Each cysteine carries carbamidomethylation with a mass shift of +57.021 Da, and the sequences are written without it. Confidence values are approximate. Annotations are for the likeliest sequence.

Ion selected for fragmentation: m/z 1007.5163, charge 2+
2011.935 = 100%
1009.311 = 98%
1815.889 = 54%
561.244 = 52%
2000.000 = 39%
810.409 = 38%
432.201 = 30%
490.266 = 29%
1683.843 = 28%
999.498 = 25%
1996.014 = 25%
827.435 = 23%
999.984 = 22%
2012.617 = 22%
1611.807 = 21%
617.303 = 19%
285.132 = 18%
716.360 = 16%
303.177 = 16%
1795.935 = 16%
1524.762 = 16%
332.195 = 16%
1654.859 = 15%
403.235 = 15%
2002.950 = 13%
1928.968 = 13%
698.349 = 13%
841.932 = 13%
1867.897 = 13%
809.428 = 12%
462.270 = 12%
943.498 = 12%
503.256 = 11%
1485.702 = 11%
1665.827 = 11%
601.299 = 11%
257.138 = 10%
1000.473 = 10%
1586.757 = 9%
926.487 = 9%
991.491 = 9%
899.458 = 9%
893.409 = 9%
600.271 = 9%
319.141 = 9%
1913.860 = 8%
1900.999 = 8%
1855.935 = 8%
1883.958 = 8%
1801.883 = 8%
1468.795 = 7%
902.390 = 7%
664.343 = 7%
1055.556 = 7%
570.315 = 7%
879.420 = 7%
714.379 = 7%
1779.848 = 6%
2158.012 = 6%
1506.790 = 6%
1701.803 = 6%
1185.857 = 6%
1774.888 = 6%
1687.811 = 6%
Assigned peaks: none
Top candidate: no confident match
Precursor neutral mass: 2013.018 Da

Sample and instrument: Source organism: Homo sapiens. Sample conditions: strain: Caco-2; material: cells. Digestion enzyme: trypsin. Mass spectrometer: Q Exactive. Multiply charged fragments may be listed at their singly charged m/z, since the data were charge-deconvoluted.